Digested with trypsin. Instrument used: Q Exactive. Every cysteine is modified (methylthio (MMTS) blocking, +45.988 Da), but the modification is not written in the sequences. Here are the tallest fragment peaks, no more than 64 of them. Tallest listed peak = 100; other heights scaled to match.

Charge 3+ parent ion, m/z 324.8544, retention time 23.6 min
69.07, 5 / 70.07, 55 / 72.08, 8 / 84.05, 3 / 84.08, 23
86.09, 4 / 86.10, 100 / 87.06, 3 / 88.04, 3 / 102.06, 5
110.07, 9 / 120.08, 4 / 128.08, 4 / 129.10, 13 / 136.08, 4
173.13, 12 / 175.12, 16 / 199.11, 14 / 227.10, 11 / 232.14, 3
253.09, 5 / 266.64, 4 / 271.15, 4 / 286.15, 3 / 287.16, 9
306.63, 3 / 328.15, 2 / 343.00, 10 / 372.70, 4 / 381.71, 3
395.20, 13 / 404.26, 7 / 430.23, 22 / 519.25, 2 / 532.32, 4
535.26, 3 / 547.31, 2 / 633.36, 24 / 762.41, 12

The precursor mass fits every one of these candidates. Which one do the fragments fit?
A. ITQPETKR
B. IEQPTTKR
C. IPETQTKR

Option C.

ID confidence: 0.99
Fragment assignments:
175.12 y(1) +R
404.26 y(3) +TK
532.32 y(4) +Q
633.36 y(5) +T
762.41 y(6) +E
381.71 y(6)^2
430.23 y(7)^2 +P
287.16 y(7)^3
372.70 y(6)-H2O^2
199.11 int. PE-CO
227.10 int. PE
328.15 int. PET
70.07 imm. P
84.05 imm. E-H2O
84.08 imm. K-NH3
86.10 imm. L/I
102.06 imm. E